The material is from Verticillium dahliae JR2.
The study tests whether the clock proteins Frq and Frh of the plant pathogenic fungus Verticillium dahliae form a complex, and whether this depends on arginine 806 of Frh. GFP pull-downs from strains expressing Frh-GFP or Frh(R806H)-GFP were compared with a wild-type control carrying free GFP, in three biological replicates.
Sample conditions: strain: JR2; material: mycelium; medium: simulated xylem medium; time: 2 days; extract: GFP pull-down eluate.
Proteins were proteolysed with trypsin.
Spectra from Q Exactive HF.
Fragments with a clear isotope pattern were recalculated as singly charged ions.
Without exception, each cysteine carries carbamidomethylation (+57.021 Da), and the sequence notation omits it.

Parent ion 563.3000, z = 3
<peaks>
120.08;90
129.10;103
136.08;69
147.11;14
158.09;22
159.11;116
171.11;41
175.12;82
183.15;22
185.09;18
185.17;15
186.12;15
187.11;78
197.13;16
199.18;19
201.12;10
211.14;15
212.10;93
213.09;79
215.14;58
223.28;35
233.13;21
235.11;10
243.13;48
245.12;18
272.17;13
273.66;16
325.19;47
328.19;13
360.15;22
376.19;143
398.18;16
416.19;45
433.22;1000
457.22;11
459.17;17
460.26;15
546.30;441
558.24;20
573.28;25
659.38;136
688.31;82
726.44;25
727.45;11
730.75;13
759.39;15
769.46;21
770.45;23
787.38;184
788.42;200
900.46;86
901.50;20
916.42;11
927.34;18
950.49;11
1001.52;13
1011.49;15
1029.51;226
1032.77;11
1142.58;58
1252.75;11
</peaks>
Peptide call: TKDDIDVIEILGGGSR
Certainty: 0.98
PTMs: none | Elemental formula: C71H122N20O27 | Share of listed intensity explained: 72% | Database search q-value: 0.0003 | Protein: Heat shock protein Hsp88 (BJF96_g2480, A0A2J8CB36) | Organism: Verticillium dahliae | Stretches of unproven order: T1-I5, G13-S15
Matched peaks: y(1)-NH3 at 158.09 | internal LG at 171.11 | y(1) at 175.12 | internal IE-CO at 215.14 | internal IE at 243.13 | y(2)-NH3 at 245.12 | y(6)++ at 273.66 | internal IDV at 328.19 | y(4) at 376.19 | y(5)-NH3 at 416.19 | y(5) at 433.22 | internal DDID at 459.17 | y(6) at 546.30 | b(5) at 573.28 | y(7) at 659.38 | b(6) at 688.31 | b(7) at 787.38 | y(8) at 788.42 | b(8) at 900.46 | y(9) at 901.50 | b(9)-H2O at 1011.49 | b(9) at 1029.51 | b(10) at 1142.58